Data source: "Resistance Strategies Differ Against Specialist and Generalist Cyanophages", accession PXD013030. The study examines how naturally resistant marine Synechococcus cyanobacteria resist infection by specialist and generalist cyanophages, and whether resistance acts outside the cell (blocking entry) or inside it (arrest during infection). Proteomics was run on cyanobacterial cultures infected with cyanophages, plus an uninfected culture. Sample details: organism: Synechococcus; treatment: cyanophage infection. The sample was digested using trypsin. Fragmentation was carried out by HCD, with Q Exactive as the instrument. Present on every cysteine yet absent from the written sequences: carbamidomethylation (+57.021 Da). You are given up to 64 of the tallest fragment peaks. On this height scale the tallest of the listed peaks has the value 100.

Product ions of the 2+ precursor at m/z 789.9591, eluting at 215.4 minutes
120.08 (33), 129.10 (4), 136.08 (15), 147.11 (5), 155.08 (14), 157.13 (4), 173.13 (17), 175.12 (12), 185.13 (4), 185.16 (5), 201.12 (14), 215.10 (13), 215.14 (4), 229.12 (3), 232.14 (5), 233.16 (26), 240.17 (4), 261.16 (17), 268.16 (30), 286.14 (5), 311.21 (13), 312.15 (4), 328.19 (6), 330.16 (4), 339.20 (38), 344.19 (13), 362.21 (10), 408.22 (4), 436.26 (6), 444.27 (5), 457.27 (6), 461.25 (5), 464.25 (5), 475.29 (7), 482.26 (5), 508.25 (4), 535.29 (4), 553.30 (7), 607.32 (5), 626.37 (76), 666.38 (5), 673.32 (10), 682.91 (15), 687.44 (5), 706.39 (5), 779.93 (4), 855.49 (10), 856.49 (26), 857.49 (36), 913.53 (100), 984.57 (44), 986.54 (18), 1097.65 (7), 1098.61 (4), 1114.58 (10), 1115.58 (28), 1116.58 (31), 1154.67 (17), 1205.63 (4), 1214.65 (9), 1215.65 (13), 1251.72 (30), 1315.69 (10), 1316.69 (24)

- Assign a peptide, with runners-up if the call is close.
  #1 VDLPGLAPELVNTLK - 99%

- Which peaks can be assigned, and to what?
    129.10 y1-H2O
  147.11 y1
  215.10 b2
  268.16 int. LPG
  328.19 b3
  339.20 int. PGLA
  457.27 y8++
  464.25 b5-H2O
  475.29 y4
  482.26 b5
  553.30 int. PELVN
  626.37 y12++
  666.38 b7
  682.91 y13++
  687.44 y6
  913.53 y8
  984.57 y9
  1097.65 y10
  1154.67 y11
  1251.72 y12

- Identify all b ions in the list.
  b2, b3, b5 and b7.

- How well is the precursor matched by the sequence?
  From the calculated m/z, 789.9587, an error of +0.5 ppm follows.